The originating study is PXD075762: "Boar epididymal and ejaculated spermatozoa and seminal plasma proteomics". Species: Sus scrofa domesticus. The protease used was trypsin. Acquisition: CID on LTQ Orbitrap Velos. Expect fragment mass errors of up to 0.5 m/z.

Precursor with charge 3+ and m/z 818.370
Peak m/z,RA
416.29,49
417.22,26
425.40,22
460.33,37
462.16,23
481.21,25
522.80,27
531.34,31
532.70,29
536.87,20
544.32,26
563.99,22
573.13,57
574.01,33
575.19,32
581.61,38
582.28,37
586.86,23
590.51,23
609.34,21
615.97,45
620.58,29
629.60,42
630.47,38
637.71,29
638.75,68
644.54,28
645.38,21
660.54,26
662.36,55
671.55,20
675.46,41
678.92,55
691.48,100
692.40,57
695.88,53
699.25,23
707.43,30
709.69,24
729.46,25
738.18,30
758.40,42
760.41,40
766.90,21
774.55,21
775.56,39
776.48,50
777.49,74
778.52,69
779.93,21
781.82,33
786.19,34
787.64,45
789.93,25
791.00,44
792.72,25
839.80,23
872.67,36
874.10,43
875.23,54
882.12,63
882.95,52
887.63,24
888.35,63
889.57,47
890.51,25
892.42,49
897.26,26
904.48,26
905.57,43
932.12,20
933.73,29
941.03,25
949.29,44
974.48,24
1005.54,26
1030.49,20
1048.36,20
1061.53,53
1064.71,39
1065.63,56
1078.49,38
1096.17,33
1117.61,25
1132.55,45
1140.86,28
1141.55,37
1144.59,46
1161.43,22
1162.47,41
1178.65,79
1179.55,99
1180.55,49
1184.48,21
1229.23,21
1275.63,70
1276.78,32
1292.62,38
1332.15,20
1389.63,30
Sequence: no confident match
Measured neutral mass: 2452.088 Da